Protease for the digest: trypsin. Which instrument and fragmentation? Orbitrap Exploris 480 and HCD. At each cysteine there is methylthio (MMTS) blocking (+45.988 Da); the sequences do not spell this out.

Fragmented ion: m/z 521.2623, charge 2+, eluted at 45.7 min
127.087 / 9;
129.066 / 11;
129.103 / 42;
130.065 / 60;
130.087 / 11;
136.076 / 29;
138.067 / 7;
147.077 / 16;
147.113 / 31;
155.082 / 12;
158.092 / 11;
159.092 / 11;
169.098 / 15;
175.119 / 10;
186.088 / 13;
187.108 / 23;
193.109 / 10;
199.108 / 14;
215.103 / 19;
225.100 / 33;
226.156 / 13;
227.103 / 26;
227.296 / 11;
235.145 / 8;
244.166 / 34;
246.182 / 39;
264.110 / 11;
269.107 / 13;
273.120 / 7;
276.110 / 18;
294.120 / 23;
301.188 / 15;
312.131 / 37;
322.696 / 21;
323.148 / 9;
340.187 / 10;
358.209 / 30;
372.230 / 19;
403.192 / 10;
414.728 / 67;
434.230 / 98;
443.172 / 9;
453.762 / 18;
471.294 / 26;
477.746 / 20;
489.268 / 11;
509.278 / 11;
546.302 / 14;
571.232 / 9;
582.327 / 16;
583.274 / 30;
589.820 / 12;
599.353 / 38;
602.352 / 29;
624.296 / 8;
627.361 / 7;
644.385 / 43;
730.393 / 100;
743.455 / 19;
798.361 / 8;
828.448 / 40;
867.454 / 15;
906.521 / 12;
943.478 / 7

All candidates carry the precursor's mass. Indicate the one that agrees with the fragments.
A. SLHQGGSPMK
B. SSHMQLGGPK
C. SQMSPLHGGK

Candidate B.

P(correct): 0.99
Peak labels: y1-H2O at 129.103, y1-NH3 at 130.087, a2 at 147.077, y1 at 147.113, y2-H2O at 226.156, y2 at 244.166, b3-H2O at 294.120, y3 at 301.188, b3 at 312.131, y4 at 358.209, y8 2+ at 434.230, b4 at 443.172, y5 at 471.294, y9 2+ at 477.746, b5 at 571.232, y6-NH3 at 582.327, y6 at 599.353, y7 at 730.393, b8 at 798.361, y8 at 867.454